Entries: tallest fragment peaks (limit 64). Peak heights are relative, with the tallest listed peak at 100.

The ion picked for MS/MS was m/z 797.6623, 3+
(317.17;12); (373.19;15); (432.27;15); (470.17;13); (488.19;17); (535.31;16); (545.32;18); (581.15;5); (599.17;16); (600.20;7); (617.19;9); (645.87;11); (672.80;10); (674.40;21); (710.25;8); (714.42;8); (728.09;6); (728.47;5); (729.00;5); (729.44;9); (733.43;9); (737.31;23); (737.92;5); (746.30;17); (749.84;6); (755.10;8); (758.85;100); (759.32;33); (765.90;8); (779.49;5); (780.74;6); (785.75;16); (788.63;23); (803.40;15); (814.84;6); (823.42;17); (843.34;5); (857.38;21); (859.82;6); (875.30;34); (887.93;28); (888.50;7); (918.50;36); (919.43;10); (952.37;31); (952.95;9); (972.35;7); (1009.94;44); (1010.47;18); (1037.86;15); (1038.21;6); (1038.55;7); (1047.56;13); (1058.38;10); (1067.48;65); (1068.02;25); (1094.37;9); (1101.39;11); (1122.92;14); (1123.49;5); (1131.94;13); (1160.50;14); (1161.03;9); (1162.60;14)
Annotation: y3 = 317.17 | y4 = 432.27 | y5 = 545.32 | y6 = 674.40 | y7 = 803.40 | y8 = 918.50 | y9 = 1047.56 | y10 = 1162.60 | y11(2+) = 645.87 | y12(2+) = 710.25 | y13(2+) = 758.85 | y14(2+) = 823.42 | y15(2+) = 887.93 | y16(2+) = 952.37 | y17(2+) = 1009.94 | y18(2+) = 1067.48 | y19(2+) = 1131.94 | y20(2+) = 1160.50 | b4 = 373.19 | b5 = 488.19 | b6 = 617.19 | b7 = 746.30 | b8 = 875.30 | b9 = 972.35 | b10 = 1101.39 | b12(2+) = 672.80 | b13(2+) = 737.31 | b18(2+) = 1037.86 | b19(2+) = 1094.37 | b20(2+) = 1122.92 | y13-H2O(2+) = 749.84 | b5-H2O = 470.17 | b6-H2O = 599.17 | b8-H2O = 857.38 | b13-H2O(2+) = 728.47 | b6-H2O isotope = 600.20 | y8 isotope = 919.43
Possible sequences:
- AGEDDEEEPEKDEDEELDLGK | 99%
Precursor mass error: -4.9 ppm | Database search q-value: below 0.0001 | Neutral mass: 2389.965 Da

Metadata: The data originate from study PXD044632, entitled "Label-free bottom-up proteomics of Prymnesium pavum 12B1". The sample is from Prymnesium parvum. Conditions of this sample: strain: 12B1; material: lyophilized cell pellet; extract: tryptic peptides (urea/SDS lysate). Proteins were proteolysed with trypsin. Fragmentation by CID; spectra measured on Orbitrap Fusion. Fragment masses are of low resolution, good to about 0.5 m/z.